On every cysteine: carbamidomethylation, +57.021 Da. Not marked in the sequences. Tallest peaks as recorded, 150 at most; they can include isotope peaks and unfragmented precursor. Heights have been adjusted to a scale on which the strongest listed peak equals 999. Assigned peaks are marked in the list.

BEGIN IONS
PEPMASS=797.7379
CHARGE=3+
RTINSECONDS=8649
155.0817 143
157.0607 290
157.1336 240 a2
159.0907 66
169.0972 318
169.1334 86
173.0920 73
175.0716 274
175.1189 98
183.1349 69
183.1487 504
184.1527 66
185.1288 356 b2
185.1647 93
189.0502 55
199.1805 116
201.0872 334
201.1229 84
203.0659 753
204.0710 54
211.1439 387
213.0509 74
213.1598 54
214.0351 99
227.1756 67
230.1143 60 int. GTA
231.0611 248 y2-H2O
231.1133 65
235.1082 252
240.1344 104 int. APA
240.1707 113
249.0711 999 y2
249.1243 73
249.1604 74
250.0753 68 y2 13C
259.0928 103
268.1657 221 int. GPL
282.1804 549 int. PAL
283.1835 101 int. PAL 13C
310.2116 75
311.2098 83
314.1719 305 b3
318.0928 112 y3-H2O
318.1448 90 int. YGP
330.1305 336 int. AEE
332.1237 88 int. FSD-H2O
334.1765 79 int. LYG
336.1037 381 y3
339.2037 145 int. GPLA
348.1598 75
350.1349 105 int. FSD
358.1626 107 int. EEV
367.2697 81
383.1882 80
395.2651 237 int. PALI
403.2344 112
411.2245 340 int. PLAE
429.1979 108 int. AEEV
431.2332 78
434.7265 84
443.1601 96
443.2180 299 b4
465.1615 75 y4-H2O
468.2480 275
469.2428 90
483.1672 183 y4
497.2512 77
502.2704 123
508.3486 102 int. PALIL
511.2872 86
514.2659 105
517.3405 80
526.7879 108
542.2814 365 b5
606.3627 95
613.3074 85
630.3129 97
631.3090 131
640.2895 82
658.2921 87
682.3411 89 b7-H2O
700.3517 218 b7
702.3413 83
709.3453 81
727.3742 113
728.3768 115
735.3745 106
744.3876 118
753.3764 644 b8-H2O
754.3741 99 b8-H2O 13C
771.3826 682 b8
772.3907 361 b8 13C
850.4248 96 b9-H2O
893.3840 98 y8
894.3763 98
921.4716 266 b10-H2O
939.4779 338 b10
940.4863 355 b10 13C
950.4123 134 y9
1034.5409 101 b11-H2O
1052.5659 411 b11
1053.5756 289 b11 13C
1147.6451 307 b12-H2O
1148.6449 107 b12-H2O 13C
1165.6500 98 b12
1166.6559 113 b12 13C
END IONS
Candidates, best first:
  LAEEVGTAPALILYGPLAEFSDD - 99%
Modifications: none
Mass error: +1.1 ppm
Explained intensity: 59%
Backbone bonds with an ion: 14 of 22
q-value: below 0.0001
Taxon: Ruegeria pomeroyi
Measured neutral mass: 2390.192 Da

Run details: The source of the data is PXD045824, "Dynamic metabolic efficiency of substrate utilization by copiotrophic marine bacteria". Organisms in this study: Alteromonas macleodii and Ruegeria pomeroyi DSS-3. Sample details: strain: DSS-3; material: cells; medium: acetate. The proteins underwent trypsin digestion. The experiment used Orbitrap Fusion as its mass spectrometer.